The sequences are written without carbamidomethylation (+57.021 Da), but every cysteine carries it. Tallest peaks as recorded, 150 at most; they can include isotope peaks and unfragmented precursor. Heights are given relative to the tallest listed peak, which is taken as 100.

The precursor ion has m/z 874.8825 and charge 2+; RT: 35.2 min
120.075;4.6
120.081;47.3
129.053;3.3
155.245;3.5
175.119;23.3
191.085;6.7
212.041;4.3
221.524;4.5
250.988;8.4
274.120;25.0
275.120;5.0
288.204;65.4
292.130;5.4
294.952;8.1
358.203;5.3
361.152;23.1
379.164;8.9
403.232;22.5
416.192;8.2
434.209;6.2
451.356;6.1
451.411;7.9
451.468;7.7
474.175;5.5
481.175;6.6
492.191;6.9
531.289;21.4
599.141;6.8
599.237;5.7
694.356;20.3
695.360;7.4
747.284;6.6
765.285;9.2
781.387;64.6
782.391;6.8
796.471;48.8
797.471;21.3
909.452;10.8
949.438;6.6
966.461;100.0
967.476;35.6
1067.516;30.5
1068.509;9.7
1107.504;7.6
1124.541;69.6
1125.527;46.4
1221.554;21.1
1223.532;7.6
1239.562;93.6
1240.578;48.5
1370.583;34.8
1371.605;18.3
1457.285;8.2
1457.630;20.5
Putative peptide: GSFSMDGTGQSYQDLR
Certainty: confident, 99%
Lower-ranked matches: n/a
Calculated mass: 1747.7472 Da | Precursor mass error: +1.9 ppm | Taxon: Homo sapiens | Observed mass: 1747.750 Da | Residues whose order the peaks leave open: G1-F3
Fragment annotation:
ion	m/z
imm. F	120.081
y1	175.119
b3-H2O	274.120
y2	288.204
b3	292.130
b4-H2O	361.152
b4	379.164
y3	403.232
internal FSMD	481.175
b5-H2O	492.191
y4	531.289
y5	694.356
y5 iso1	695.360
b8-H2O	765.285
y6	781.387
y6 iso1	782.391
y7	909.452
y8-NH3	949.438
y8	966.461
y9	1067.516
y10-NH3	1107.504
y10	1124.541
y11-H2O	1221.554
y11	1239.562
y13	1457.630

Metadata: Species: Homo sapiens. Fragmentation by HCD.